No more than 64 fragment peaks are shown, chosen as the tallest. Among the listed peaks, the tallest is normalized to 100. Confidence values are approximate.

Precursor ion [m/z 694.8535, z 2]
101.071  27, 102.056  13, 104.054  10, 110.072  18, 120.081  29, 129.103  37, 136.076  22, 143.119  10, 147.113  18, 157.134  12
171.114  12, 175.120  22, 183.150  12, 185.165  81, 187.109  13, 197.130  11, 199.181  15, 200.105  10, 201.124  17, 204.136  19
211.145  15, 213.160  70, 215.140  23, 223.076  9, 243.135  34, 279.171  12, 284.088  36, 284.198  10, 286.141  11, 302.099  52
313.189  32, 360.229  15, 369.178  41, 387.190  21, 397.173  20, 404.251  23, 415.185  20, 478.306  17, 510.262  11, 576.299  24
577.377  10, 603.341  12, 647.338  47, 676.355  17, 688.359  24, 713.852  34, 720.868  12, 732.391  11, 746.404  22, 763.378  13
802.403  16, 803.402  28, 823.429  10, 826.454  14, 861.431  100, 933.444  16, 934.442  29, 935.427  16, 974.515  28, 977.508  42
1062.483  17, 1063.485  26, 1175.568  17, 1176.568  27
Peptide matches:
1) EGDLIDVAGDSIGK (confidence 90%)
Formula: C58H97N15O24
Monoisotopic mass: 1387.6831 Da
Precursor error: +6.7 ppm
Matched intensity: 35%
Precursor neutral mass: 1387.692 Da
Residues the ladder does not order: E1-D3, G9-D10, S11-I12
Fragment ions:
147.113 y1
204.136 y2
404.251 y4
576.299 y6
647.338 y7
746.404 y8
861.431 y9
974.515 y10
302.099 b3
415.185 b4
129.103 y1-H2O
187.109 y2-NH3
284.088 b3-H2O
397.173 b4-H2O
510.262 b5-H2O
102.056 a1
387.190 a4
286.141 internal GDL

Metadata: organism=Marchantia polymorpha. Proteins were proteolysed with trypsin. Fragment spectra were generated by HCD and measured on Q Exactive.